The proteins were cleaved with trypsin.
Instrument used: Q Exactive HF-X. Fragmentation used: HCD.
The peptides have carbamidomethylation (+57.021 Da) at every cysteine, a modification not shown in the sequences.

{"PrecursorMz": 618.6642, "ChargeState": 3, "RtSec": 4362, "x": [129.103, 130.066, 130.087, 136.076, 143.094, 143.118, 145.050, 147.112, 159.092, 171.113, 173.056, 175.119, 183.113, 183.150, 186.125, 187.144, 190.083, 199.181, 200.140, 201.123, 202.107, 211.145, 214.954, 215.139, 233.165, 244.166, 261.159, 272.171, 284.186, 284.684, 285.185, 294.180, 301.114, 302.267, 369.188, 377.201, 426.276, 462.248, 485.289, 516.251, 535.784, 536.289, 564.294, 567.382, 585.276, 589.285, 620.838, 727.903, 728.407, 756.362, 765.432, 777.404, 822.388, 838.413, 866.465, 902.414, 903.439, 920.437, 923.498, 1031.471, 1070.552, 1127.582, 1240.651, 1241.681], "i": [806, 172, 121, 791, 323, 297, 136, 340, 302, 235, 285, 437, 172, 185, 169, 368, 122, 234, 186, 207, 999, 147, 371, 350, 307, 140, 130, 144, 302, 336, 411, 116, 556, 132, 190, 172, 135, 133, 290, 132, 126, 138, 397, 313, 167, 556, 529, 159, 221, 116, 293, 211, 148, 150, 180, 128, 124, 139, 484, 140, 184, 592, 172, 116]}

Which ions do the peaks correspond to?
173.056	b2
175.119	y1
301.114	b3
462.248	y8(2+)
535.784	y9(2+)
536.289	y9(2+) 13C
564.294	y10(2+)
620.838	y11(2+)
727.903	y13(2+)
728.407	y13(2+) 13C
765.432	y6
866.465	y7
923.498	y8
1070.552	y9
1127.582	y10
1240.651	y11

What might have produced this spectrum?
GDQVTLIGFGTFSVKER
How sure: 99%

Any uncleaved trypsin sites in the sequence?
Missed cleavages: 1; C-terminal to K15.

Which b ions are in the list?
b2 and b3.

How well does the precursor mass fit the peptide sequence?
The error is +1.3 ppm, given a calculated m/z of 618.6634.

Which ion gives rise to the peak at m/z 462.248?
m/z: 462.248 | Ion: y8(2+) | Description: the last 8 residues (GTFSVKER), charge 2+